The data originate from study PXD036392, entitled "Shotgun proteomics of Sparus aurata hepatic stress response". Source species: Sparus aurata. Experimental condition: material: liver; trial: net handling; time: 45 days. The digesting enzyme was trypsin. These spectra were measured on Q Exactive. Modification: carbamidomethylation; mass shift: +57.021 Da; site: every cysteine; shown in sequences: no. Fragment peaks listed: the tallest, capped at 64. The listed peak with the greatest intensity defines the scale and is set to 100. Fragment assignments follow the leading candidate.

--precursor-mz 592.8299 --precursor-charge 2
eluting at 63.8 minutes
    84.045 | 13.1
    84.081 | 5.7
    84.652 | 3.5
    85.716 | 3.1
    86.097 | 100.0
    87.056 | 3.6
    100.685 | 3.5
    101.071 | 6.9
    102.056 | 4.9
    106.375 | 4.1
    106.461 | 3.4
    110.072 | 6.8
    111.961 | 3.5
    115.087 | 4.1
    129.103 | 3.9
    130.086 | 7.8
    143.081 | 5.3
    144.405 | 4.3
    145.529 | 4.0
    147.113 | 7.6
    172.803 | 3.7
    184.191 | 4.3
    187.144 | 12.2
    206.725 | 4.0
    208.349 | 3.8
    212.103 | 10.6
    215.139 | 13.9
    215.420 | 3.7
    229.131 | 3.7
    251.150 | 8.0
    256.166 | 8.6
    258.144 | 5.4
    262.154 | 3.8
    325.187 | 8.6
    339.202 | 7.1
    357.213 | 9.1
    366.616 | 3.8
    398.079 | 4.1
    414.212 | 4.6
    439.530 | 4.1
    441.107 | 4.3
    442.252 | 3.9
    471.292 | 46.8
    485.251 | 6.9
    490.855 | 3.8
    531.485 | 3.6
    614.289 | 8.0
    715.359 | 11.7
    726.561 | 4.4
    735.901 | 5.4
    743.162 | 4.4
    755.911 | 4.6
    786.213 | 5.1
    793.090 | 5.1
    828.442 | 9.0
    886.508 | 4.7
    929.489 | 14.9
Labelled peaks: 147.113 (y1 +K), 471.292 (y4 +PNI), 715.359 (y6 +ED), 828.442 (y7 +L), 929.489 (y8 +T), 143.081 (b2 +AA), 256.166 (b3 +I), 357.213 (b4 +T), 129.103 (y1-H2O), 130.086 (y1-NH3), 339.202 (b4-H2O), 115.087 (a2), 187.144 (internal IT-CO), 212.103 (internal PN), 215.139 (internal IT), 325.187 (internal PNI), 84.045 (imm(E-H2O)), 84.081 (imm(K-NH3)), 86.097 (imm(L/I)), 87.056 (imm(N)), 102.056 (imm(E))
Top hit: AAITLEDPNIK
Estimated confidence: 0.99
Mods: none
Chemical formula: C52H89N13O18
Calculated monoisotopic mass: 1183.6449 Da
Intensity explained: 65%
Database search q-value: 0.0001
From protein: NADH-cytochrome b5 reductase (CYB5R3, A0A671XFI9)
Residues: 53-63
Species: Sparus aurata